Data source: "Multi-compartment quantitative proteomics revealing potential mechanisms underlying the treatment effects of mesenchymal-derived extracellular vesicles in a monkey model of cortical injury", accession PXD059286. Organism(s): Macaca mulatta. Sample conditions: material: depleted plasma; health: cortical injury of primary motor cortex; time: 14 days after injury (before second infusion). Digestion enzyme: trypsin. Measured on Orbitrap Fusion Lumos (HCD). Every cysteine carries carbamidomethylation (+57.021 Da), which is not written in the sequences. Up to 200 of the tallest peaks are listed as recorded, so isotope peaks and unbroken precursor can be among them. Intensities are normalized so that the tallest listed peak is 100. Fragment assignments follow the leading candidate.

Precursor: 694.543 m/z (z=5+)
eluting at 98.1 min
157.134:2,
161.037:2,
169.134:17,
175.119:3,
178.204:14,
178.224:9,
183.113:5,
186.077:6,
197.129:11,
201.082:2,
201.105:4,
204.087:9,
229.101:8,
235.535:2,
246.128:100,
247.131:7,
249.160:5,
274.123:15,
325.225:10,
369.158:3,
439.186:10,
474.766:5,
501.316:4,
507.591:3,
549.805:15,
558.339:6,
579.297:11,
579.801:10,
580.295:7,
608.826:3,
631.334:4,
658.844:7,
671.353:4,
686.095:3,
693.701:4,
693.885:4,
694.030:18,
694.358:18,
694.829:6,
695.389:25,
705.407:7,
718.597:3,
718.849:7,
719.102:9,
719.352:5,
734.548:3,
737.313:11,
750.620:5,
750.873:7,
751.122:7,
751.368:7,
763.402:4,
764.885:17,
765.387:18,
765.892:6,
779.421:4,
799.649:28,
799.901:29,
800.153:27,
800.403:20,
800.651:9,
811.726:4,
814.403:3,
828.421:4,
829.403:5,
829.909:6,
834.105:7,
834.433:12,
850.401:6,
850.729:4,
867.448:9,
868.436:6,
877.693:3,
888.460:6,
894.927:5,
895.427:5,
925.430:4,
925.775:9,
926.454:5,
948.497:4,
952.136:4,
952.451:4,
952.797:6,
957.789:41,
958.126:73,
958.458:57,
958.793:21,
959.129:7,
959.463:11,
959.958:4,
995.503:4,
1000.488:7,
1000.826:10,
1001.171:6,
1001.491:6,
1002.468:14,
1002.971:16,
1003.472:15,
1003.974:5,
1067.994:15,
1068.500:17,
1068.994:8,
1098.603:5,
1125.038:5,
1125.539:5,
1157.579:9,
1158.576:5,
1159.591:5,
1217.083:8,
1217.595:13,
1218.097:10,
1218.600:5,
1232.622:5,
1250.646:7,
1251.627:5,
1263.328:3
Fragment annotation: y1+ +R 175.12, y4+ +QVV 501.32, y5+ +G 558.34, y6+ +F 705.41, y10++ 658.84, y12++ +PD 764.89, y13++ +E 829.40, y14++ +M 894.93, y17++ +SGA 1002.47, y18++ +M 1067.99, y21++ +GKI 1217.08, y21+++ 811.73, y24+++ +PEN[Deamidated] 925.43, y25+++ +P 957.79, y26+++ +K 1000.49, b2+ +CL 274.12, a2+ 246.13, int(PVK) 325.23, int(PPEN[Deamidated]) 439.19, a2+ isotope 247.13, y12++ isotope 765.39, y12++ 2nd isotope 765.89, y13++ isotope 829.91, y14++ isotope 895.43, y25+++ isotope 958.13, y25+++ 2nd isotope 958.46, y25+++ 3rd isotope 958.79, y26+++ isotope 1000.83, y17++ isotope 1002.97, y17++ 2nd isotope 1003.47, y17++ 3rd isotope 1003.97, y18++ isotope 1068.50, y18++ 2nd isotope 1068.99, y21++ isotope 1217.60, y21++ 2nd isotope 1218.10, y21++ 3rd isotope 1218.60
Candidates, best first:
#1 CLPVKPPEN[Deamidated]GKIMSGAMEPDREYYFGQVVR - medium, 70%
Measured neutral mass: 3467.679 Da